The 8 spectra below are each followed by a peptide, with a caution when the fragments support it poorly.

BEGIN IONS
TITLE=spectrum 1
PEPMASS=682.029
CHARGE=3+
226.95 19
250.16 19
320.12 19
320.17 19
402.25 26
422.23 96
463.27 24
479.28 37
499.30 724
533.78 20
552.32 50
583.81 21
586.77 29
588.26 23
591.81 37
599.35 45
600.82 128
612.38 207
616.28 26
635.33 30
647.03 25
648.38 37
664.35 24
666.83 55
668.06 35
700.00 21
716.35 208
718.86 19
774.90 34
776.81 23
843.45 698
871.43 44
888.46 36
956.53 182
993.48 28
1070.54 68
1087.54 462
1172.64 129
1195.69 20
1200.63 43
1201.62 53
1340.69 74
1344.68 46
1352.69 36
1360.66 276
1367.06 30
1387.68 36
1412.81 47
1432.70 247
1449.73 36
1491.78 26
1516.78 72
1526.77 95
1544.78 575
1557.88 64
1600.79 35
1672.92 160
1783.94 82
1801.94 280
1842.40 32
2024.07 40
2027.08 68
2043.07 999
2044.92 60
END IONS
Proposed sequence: no peptide assigned

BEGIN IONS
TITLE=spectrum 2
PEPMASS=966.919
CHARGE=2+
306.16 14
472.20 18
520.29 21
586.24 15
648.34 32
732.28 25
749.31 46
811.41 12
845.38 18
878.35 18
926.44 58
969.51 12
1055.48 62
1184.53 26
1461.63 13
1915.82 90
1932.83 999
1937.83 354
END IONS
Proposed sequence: NEIDNYEEDYQK(hib)MR
Match confidence: 90%
Order taken from the database: N1-E2, I3-D4, M13-R14
Fragment matches: 306.16 is y2, 520.29 is y3, 648.34 is y4, 811.41 is y5, 926.44 is y6, 1055.48 is y7, 1184.53 is y8, 1461.63 is y10, 845.38 is y12++, 472.20 is b4, 586.24 is b5, 749.31 is b6, 878.35 is b7, 732.28 is b6-NH3, 1932.83 is p

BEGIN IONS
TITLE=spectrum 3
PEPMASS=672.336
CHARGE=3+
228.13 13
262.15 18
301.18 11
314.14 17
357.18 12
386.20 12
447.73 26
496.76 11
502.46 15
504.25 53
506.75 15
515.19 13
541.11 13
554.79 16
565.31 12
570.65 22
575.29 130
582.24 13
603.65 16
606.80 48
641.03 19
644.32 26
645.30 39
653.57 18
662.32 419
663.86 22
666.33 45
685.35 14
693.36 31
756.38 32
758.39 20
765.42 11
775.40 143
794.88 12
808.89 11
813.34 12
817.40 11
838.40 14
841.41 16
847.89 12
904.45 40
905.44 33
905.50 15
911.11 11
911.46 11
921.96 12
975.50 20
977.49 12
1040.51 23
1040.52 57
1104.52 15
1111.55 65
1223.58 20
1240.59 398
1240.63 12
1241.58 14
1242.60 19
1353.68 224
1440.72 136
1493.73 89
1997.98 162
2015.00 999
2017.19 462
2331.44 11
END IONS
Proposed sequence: VQK(lac)HQAFEAELSANQSR
Match confidence: 90%
Order taken from the database: V1-Q2, K3-H4, A6-F7, N14-Q15, S16-R17
Fragment matches: 262.15 is y2, 504.25 is y4, 575.29 is y5, 662.32 is y6, 775.40 is y7, 904.45 is y8, 975.50 is y9, 1104.52 is y10, 228.13 is b2, 565.31 is b4, 693.36 is b5, 911.46 is b7, 1040.52 is b8, 1111.55 is b9, 1240.59 is b10, 1353.68 is b11, 1440.72 is b12, 756.38 is b13++, 644.32 is y6-H2O, 645.30 is y6-NH3, 758.39 is y7-NH3, 447.73 is b7-NH3++, 1223.58 is b10-NH3, 1493.73 is b13-H2O, 666.33 is p-H2O+++, 2015.00 is p

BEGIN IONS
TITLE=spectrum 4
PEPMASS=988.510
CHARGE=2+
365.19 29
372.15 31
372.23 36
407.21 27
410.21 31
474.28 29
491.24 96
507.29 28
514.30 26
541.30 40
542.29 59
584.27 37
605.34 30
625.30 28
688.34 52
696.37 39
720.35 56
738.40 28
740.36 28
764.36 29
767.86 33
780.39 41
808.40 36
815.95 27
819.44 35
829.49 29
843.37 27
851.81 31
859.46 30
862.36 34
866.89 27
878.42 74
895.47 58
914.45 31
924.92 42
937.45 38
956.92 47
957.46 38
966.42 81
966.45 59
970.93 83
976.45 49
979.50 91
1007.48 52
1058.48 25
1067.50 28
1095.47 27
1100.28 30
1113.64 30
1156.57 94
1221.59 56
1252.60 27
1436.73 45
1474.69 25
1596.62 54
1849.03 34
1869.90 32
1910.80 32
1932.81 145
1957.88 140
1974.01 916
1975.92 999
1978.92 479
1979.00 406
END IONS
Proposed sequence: IENALK(hib)TIESATQQTDK
Match confidence: 40%
Runners-up: none of these 60%
Fragment matches: 491.24 is y4, 720.35 is y6, 878.42 is y8, 1221.59 is y11, 541.30 is b5, 410.21 is b4-H2O, 738.40 is b6-NH3, 979.50 is p-H2O++

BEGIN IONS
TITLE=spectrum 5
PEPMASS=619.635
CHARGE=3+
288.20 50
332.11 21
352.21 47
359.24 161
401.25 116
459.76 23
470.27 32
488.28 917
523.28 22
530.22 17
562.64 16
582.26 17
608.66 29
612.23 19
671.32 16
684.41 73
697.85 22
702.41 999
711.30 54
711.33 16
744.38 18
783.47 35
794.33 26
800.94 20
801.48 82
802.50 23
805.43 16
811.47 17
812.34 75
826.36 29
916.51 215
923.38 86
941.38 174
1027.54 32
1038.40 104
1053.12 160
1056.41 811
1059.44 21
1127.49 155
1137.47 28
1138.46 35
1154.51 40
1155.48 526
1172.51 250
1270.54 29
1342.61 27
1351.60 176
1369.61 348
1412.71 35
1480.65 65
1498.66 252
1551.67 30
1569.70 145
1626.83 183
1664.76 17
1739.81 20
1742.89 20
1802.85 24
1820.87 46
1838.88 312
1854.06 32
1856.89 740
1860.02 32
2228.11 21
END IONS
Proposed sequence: DDTLHETEDVK(hib)EAIR
Match confidence: 90%
Order taken from the database: I14-R15
Fragment matches: 288.20 is y2, 359.24 is y3, 488.28 is y4, 702.41 is y5, 801.48 is y6, 401.25 is y6++, 916.51 is y7, 523.28 is y8++, 1412.71 is y11, 1626.83 is y13, 332.11 is b3, 582.26 is b5, 711.30 is b6, 812.34 is b7, 941.38 is b8, 1056.41 is b9, 1155.48 is b10, 1369.61 is b11, 1498.66 is b12, 1569.70 is b13, 470.27 is y4-H2O, 684.41 is y5-H2O, 783.47 is y6-H2O, 1027.54 is y8-H2O, 697.85 is y11-H2O++, 794.33 is b7-H2O, 923.38 is b8-H2O, 1038.40 is b9-H2O, 1137.47 is b10-H2O, 1351.60 is b11-H2O, 1480.65 is b12-H2O, 1551.67 is b13-H2O, 1664.76 is b14-H2O, 1127.49 is a10, 1856.89 is p

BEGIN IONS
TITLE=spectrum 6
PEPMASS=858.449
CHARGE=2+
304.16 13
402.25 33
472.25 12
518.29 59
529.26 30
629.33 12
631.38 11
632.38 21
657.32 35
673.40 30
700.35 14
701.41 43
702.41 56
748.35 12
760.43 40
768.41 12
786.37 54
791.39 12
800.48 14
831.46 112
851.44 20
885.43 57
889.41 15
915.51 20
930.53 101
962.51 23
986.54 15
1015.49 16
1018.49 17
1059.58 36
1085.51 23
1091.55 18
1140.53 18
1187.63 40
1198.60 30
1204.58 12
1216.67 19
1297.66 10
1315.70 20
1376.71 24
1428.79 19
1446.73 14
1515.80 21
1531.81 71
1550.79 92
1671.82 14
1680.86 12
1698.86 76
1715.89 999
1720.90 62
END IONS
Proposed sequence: AESLQQEVEALK(hib)ER
Match confidence: 90%
Order taken from the database: A1-E2, E13-R14
Fragment matches: 304.16 is y2, 518.29 is y3, 631.38 is y4, 702.41 is y5, 831.46 is y6, 930.53 is y7, 1059.58 is y8, 1187.63 is y9, 1315.70 is y10, 1428.79 is y11, 1515.80 is y12, 529.26 is b5, 657.32 is b6, 786.37 is b7, 885.43 is b8, 1085.51 is b10, 1198.60 is b11, 1297.66 is y10-H2O, 629.33 is a6, 1715.89 is p

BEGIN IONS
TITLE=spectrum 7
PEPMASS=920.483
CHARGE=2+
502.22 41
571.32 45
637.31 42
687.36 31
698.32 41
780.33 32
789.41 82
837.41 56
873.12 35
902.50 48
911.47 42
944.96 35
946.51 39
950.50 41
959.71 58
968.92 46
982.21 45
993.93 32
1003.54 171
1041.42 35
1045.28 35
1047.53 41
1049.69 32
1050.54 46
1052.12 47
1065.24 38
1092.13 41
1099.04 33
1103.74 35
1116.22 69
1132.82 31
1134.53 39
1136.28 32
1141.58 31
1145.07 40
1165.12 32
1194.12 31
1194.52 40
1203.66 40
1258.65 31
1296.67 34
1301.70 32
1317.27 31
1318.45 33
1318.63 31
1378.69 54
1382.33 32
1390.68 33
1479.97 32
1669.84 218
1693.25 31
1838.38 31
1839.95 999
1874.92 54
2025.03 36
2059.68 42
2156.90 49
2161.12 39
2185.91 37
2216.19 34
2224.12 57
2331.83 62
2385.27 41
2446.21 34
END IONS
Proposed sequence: GIFN(deam)GFSITLK(hib)EDGVR
Match confidence: 40%
Runners-up: none of these 60%
Fragment matches: 789.41 is y6, 902.50 is y7, 1003.54 is y8, 1203.66 is y10, 1669.84 is y14, 637.31 is b6, 837.41 is b8, 911.47 is p-H2O++, 1839.95 is p

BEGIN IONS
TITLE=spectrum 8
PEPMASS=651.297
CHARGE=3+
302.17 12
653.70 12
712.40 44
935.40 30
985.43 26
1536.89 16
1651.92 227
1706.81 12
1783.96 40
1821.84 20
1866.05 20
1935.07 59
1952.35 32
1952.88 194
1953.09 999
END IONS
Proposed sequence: M(ox)DQDK(but)SIIFEEHMDK
Match confidence: 30%
Runners-up: none of these 70%
Fragment matches: 935.40 is y7

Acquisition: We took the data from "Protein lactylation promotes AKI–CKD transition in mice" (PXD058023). The sample material stems from Mus musculus. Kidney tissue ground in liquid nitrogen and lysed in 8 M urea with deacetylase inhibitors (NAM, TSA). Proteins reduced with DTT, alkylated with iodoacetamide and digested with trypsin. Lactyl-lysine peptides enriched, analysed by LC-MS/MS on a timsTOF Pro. The protease used was trypsin. Which instrument? timsTOF Pro. The peak lists were processed by MaxQuant, which moves fragments of known charge to their 1+ m/z.